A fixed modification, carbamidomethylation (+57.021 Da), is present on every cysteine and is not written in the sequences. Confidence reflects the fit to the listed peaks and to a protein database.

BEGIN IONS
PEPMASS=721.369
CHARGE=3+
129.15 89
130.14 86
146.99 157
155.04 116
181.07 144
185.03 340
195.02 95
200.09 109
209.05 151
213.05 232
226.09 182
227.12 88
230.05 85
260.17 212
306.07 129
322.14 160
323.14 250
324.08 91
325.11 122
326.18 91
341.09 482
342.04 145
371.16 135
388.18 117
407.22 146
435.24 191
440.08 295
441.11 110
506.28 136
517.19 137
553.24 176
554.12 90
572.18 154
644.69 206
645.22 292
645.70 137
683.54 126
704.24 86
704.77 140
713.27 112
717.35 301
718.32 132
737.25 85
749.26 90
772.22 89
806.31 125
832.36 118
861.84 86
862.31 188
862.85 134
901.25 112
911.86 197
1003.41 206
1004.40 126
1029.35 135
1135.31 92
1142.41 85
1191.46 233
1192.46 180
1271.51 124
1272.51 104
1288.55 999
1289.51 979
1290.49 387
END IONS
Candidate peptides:
1. DPQVLIAHPGMGNDSLEQLK (very high, 99%)
Calculated monoisotopic mass: 2161.0838 Da; Order not fixed by the main ion series: D1-P2, G10-M11, G12-N13, S15-L16
Labelled peaks:
mz,ion
1288.55,y12
1289.51,y12 13C
341.09,b3
185.03,a2
717.35,y6
440.08,b4
323.14,b3-H2O
1191.46,y11
213.05,b2
260.17,y2
1003.41,y9
1192.46,y11 13C
553.24,b5
146.99,y1
517.19,y4
371.16,y3-NH3
718.32,y6 13C
1004.40,y9 13C
1271.51,y12-NH3
832.36,y7
388.18,y3
713.27,y13++
441.11,b4 13C
1272.51,y12-NH3 13C
195.02,b2-H2O
749.26,y14++
861.84,y16++
737.25,b7

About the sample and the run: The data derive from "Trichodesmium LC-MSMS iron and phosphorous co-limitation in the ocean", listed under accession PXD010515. Sample species: Trichodesmium erythraeum IMS101. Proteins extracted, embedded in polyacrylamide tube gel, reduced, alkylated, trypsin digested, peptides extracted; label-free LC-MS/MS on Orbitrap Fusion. Sample details: strain: IMS101. Digestion protease: trypsin. Measured on Orbitrap Fusion. Fragment masses are of low resolution, good to about 0.5 m/z.